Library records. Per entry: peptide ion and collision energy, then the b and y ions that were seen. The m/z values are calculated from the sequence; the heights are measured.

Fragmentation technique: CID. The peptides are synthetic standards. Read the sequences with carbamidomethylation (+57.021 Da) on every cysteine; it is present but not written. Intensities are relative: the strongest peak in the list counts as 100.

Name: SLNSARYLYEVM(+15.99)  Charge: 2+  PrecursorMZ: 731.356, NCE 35
265.122 28 y(2)
315.166 2 b(3)
315.172 2 b(6)^2
394.164 12 y(3)
402.198 4 b(4)
453.246 2 b(8)^2
473.235 3 b(5)
495.242 4 y(7)^2
530.760 3 y(8)^2
534.777 8 b(9)^2
557.228 63 y(4)
574.276 19 y(9)^2
599.299 61 b(10)^2
629.337 23 b(6)
631.298 24 y(10)^2
648.833 100 b(11)^2
670.312 19 y(5)
687.840 18 y(11)^2
792.400 16 b(7)
833.375 8 y(6)
905.484 86 b(8)
989.476 12 y(7)
1060.513 17 y(8)
1068.547 77 b(9)
1147.545 10 y(9)
1197.590 70 b(10)
1261.588 5 y(10)
1296.658 79 b(11)
1374.672 1 y(11)

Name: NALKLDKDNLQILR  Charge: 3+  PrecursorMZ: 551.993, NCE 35
175.119 4 y(1)
186.087 6 b(2)
201.147 1 y(3)^2
214.137 1 b(4)^2
265.176 1 y(4)^2
270.679 1 b(5)^2
288.203 6 y(2)
299.171 16 b(3)
321.719 1 y(5)^2
328.192 1 b(6)^2
378.740 1 y(6)^2
392.240 1 b(7)^2
401.287 23 y(3)
427.266 2 b(4)
436.253 1 y(7)^2
449.753 10 b(8)^2
500.301 16 y(8)^2
506.775 4 b(9)^2
529.346 49 y(4)
557.814 8 y(9)^2
563.317 2 b(10)^2
614.356 45 y(10)^2
627.346 1 b(11)^2
642.430 16 y(5)
655.377 6 b(6)
678.404 100 y(11)^2
683.888 3 b(12)^2
734.946 79 y(12)^2
740.430 5 b(13)^2
756.473 14 y(6)
783.472 3 b(7)
871.500 11 y(7)
898.499 1 b(8)
999.595 2 y(8)
1012.542 1 b(9)
1114.621 2 y(9)
1125.626 1 b(10)
1227.706 1 y(10)
1253.685 1 b(11)

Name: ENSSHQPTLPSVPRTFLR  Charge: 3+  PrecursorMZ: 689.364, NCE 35
218.139 1 y(3)^2
244.093 1 b(2)
288.203 1 y(2)
331.125 1 b(3)
342.141 1 b(6)^2
395.240 3 y(6)^2
418.157 2 b(4)
435.271 1 y(3)
441.191 1 b(8)^2
444.774 2 y(7)^2
488.290 3 y(8)^2
536.817 55 y(9)^2
546.259 1 b(10)^2
555.216 9 b(5)
589.775 4 b(11)^2
593.359 10 y(10)^2
639.310 7 b(12)^2
643.883 9 y(11)^2
683.274 100 b(6)
692.409 50 y(12)^2
692.420 50 y(5)
756.438 53 y(13)^2
765.887 3 b(14)^2
780.327 3 b(7)
789.473 3 y(6)
816.410 1 b(15)^2
824.968 21 y(14)^2
868.484 9 y(15)^2
881.375 2 b(8)
888.541 1 y(7)
912.000 10 y(16)^2
946.487 6 b(17)^2
975.573 1 y(8)
994.459 3 b(9)
1072.626 3 y(9)
1091.512 1 b(10)
1178.544 1 b(11)
1185.710 1 y(10)
1277.612 1 b(12)
1286.758 1 y(11)
1383.811 1 y(12)

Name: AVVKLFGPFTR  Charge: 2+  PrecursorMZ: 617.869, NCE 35
175.119 1 y(1)
256.184 1 b(5)^2
270.181 7 b(3)
276.167 3 y(2)
289.158 1 y(5)^2
358.229 1 b(7)^2
398.276 9 b(4)
419.235 1 y(7)^2
423.235 1 y(3)
480.289 2 b(9)^2
483.282 35 y(8)^2
511.360 32 b(5)
520.288 20 y(4)
532.816 36 y(9)^2
577.309 59 y(5)
582.350 7 y(10)^2
658.429 21 b(6)
715.450 8 b(7)
724.378 100 y(6)
812.503 1 b(8)
837.462 86 y(7)
959.571 1 b(9)
965.557 17 y(8)
1060.619 5 b(10)
1064.625 5 y(9)
1163.693 1 y(10)

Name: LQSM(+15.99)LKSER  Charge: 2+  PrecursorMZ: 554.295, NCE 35
175.119 33 y(1)
242.150 26 b(2)
260.148 12 y(4)^2
304.162 11 y(2)
329.182 10 b(3)
359.202 13 b(6)^2
390.208 11 y(6)^2
391.194 41 y(3)
402.718 8 b(7)^2
433.724 70 y(7)^2
467.239 17 b(8)^2
476.217 42 b(4)
497.753 64 y(8)^2
519.289 47 y(4)
589.301 17 b(5)
632.373 27 y(5)
717.396 18 b(6)
779.408 15 y(6)
804.428 10 b(7)
866.440 100 y(7)
933.471 28 b(8)
994.499 1 y(8)

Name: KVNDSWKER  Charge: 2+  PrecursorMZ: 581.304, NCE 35
175.119 45 y(1)
228.171 14 b(2)
229.124 7 b(4)^2
272.640 7 b(5)^2
304.162 35 y(2)
342.214 12 b(3)
353.188 19 y(5)^2
410.701 12 y(6)^2
432.257 28 y(3)
457.241 70 b(4)
467.723 77 y(7)^2
494.248 34 b(8)^2
517.257 100 y(8)^2
618.336 21 y(4)
705.368 94 y(5)
730.352 14 b(6)
820.395 29 y(6)
858.447 25 b(7)
934.438 72 y(7)
987.489 32 b(8)
1033.506 36 y(8)

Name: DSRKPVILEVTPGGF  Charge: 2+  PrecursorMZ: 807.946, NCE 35
280.129 3 y(3)
359.167 3 b(3)
377.182 97 y(4)
455.279 2 b(8)^2
478.230 35 y(5)
487.262 8 b(4)
519.801 2 b(9)^2
569.335 3 b(10)^2
577.298 3 y(6)
584.315 1 b(5)
619.859 11 b(11)^2
628.866 1 y(12)^2
668.385 5 b(12)^2
683.383 11 b(6)
696.896 6 b(13)^2
706.341 6 y(7)
725.407 16 b(14)^2
750.433 73 y(14)^2
796.468 19 b(7)
819.425 3 y(8)
909.552 28 b(8)
932.509 3 y(9)
1031.577 1 y(10)
1038.594 22 b(9)
1128.630 5 y(11)
1137.663 55 b(10)
1238.710 100 b(11)
1256.725 2 y(12)
1335.763 1 b(12)
1392.785 1 b(13)
1412.826 1 y(13)
1449.806 1 b(14)
1499.858 1 y(14)

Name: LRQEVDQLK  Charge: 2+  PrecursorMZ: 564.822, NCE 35
252.145 1 y(4)^2
260.197 8 y(2)
264.150 1 b(4)^2
270.192 4 b(2)
366.200 1 y(6)^2
371.198 34 b(6)^2
388.255 23 y(3)
398.251 2 b(3)
430.230 1 y(7)^2
435.227 4 b(7)^2
491.769 4 b(8)^2
503.282 10 y(4)
508.280 2 y(8)^2
527.294 16 b(4)
602.351 10 y(5)
626.362 17 b(5)
731.393 3 y(6)
741.389 100 b(6)
859.452 7 y(7)
869.448 48 b(7)
982.532 45 b(8)
1015.553 1 y(8)

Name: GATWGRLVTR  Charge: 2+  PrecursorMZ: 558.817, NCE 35
175.119 56 y(1)
230.114 17 b(3)
276.167 27 y(2)
315.161 1 b(6)^2
322.714 5 y(5)^2
351.224 8 y(6)^2
375.235 24 y(3)
416.193 3 b(4)
421.238 4 b(8)^2
444.264 28 y(7)^2
473.214 6 b(5)
488.319 62 y(4)
494.788 39 y(8)^2
530.307 17 y(9)^2
629.315 29 b(6)
644.420 4 y(5)
701.442 12 y(6)
742.399 18 b(7)
841.468 86 b(8)
887.521 4 y(7)
942.516 100 b(9)
988.569 4 y(8)

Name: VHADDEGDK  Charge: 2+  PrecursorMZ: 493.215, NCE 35
147.113 2 y(1)
237.135 45 b(2)
282.119 1 y(5)^2
308.172 12 b(3)
319.161 9 y(3)
334.138 9 b(6)^2
375.151 6 y(7)^2
443.680 90 y(8)^2
448.204 78 y(4)
538.226 46 b(5)
563.231 29 y(5)
667.268 7 b(6)
678.258 38 y(6)
724.290 8 b(7)
749.295 100 y(7)
839.317 16 b(8)
886.354 6 y(8)

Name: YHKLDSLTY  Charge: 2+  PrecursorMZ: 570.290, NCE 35
182.081 8 y(1)
283.129 36 y(2)
301.130 51 b(2)
329.171 1 b(5)^2
372.687 1 b(6)^2
396.213 3 y(3)
420.229 3 y(7)^2
429.224 10 b(3)
429.229 10 b(7)^2
479.753 100 b(8)^2
483.245 3 y(4)
488.759 43 y(8)^2
542.309 8 b(4)
598.272 1 y(5)
657.336 20 b(5)
711.356 4 y(6)
744.367 4 b(6)
839.451 64 y(7)
857.452 46 b(7)
958.499 16 b(8)
976.510 3 y(8)

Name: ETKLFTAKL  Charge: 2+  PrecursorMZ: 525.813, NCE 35
231.098 3 b(2)
260.197 21 y(2)
290.179 3 y(5)^2
310.176 1 b(5)^2
331.234 12 y(3)
346.721 1 y(6)^2
359.193 3 b(3)
396.219 6 b(7)^2
410.768 23 y(7)^2
432.282 34 y(4)
460.266 79 b(8)^2
461.292 100 y(8)^2
472.277 11 b(4)
579.350 54 y(5)
619.345 5 b(5)
692.434 38 y(6)
720.393 3 b(6)
791.430 19 b(7)
820.529 12 y(7)
919.525 11 b(8)
921.577 1 y(8)